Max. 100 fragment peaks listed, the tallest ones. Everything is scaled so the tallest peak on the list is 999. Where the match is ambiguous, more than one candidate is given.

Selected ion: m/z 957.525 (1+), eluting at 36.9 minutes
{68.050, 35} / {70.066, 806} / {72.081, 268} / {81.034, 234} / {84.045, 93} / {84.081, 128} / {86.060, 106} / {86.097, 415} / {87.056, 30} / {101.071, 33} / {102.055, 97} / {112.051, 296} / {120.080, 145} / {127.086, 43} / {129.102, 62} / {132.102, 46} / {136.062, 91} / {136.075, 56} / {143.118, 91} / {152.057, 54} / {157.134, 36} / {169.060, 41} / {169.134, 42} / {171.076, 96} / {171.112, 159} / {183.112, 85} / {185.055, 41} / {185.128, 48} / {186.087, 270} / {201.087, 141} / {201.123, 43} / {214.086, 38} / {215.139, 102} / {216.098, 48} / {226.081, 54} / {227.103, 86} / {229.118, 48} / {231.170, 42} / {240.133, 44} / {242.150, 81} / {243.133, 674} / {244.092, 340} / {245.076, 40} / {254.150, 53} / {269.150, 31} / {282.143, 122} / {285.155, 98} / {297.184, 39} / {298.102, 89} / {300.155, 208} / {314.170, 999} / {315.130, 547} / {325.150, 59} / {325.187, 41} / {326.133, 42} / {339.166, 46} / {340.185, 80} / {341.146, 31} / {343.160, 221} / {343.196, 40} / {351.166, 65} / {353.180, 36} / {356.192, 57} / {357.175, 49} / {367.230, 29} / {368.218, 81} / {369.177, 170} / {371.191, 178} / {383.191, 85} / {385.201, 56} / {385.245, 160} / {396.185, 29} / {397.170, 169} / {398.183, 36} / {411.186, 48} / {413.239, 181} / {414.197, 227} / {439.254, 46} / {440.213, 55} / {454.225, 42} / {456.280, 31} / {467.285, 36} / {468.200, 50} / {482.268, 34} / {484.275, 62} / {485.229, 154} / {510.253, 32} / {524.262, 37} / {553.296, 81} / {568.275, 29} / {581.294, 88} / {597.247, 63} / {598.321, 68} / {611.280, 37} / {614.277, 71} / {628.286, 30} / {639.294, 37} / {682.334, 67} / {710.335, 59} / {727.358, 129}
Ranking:
1. IEAVANEVL 85%
2. IEQLNEVI 15%
Modified residues: none | Elemental formula: C42H72N10O15 | Monoisotopic mass: 956.5179 Da | Intensity explained: 47% | Backbone bonds with an ion: 7 of 8 | Protein match: Laminin subunit beta-1 (LAMB1, P07942) | Observed mass: 956.518 Da
Peak labels for the leading candidate:
mz,ion
72.081,immonium V
84.045,immonium E-H2O
86.097,immonium L/I
87.056,immonium N
102.055,immonium E
132.102,y1
215.139,a2
231.170,y2
242.150,internal AVA
243.133,b2
282.143,internal EAV-H2O
285.155,internal VAN
300.155,internal EAV
314.170,b3
315.130,internal ANE
325.150,internal NEV-H2O
343.160,internal NEV
356.192,internal AVAN
371.191,internal EAVA
385.245,a4
413.239,b4
414.197,internal VANE
456.280,a5
484.275,b5
581.294,b6-NH3
598.321,b6
710.335,b7-NH3
727.358,b7

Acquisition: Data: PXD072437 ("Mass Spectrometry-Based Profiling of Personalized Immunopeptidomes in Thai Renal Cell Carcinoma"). The sample material stems from Homo sapiens. The sample: material: kidney tumour tissue; clinical group: renal cell carcinoma; extract: HLA class I immunopeptides (W6/32 immunoprecipitation); fraction: 3. Data were acquired on peptides that had not been treated with a protease. Recorded on Q Exactive HF.